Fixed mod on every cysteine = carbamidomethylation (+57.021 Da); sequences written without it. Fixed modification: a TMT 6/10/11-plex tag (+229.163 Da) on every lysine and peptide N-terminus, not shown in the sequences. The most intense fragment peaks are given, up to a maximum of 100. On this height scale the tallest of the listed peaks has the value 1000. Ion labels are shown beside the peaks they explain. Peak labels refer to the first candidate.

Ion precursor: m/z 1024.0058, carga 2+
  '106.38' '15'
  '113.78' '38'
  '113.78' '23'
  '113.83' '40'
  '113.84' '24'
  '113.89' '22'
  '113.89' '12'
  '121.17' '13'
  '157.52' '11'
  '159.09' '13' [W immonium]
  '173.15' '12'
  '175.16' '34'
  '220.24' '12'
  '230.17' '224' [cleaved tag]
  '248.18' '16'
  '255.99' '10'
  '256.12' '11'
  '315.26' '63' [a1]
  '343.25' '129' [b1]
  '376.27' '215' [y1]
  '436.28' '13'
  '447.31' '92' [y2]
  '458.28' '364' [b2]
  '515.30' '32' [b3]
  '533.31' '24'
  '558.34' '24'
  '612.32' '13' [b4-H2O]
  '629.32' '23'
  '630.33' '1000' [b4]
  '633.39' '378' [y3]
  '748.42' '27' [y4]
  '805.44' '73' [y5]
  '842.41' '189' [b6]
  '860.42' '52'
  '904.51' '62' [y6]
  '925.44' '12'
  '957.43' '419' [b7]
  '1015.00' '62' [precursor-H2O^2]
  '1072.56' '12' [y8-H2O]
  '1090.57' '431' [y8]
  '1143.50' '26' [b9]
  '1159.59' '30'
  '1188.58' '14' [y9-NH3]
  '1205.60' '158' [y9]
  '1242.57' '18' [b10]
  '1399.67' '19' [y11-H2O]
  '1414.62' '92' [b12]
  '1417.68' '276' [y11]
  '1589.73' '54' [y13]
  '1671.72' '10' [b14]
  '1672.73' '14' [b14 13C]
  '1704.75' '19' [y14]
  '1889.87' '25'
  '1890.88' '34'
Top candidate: IDGDPDDGEVGDWAK 0.99
Precursor mass error: +1.1 ppm; Matched intensity: 90%; Order taken from the database: P5-D6, G8-E9

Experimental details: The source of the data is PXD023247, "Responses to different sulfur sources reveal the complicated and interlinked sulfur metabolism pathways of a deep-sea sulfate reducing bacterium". Sample: Oceanidesulfovibrio marinus. Conditions of this sample: run type: fraction series; strain: CS1; material: cells. Proteolysis: trypsin. MS2 spectra: HCD, acquired on Q Exactive Plus.